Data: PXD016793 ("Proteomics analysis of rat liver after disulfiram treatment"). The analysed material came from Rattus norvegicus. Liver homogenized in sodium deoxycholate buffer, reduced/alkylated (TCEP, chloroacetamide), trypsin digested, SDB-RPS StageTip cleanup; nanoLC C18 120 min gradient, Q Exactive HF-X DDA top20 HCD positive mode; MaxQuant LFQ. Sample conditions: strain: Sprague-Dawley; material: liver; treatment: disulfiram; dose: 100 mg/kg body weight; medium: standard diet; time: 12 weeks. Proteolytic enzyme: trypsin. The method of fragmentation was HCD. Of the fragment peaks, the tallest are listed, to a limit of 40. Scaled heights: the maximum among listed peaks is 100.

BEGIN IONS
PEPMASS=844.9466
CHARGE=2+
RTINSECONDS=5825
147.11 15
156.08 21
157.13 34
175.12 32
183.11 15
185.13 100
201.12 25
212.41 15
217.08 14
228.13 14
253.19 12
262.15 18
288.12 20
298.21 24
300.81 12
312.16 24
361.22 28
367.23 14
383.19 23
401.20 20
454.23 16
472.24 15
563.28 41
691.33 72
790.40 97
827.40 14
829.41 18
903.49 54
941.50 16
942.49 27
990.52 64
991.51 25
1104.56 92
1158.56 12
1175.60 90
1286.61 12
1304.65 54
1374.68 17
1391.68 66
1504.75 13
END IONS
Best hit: LALSEANSLVQSDVSR, 99%
Elemental formula: C70H121N21O27
Monoisotopic mass: 1687.8741 Da
Precursor error: +2.7 ppm
Matched intensity: 79%
Bonds covered: 13 of 15
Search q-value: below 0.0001
Stretches of unproven order: L1-A2, S12-D13
Ions assigned:
- 185.13: b2
- 790.40: y7
- 1104.56: y10
- 1175.60: y11
- 691.33: y6
- 1391.68: y13
- 990.52: y9
- 1304.65: y12
- 903.49: y8
- 563.28: y5
- 157.13: a2
- 175.12: y1
- 361.22: y3
- 201.12: internal-LS
- 298.21: b3
- 288.12: internal-SEA
- 401.20: internal-ALSE
- 262.15: y2
- 183.11: internal-LS-H2O
- 217.08: internal-SE
- 228.13: internal-VQ
- 367.23: b4-H2O
- 1504.75: y14
- 1286.61: y12-H2O
- 1158.56: y11-NH3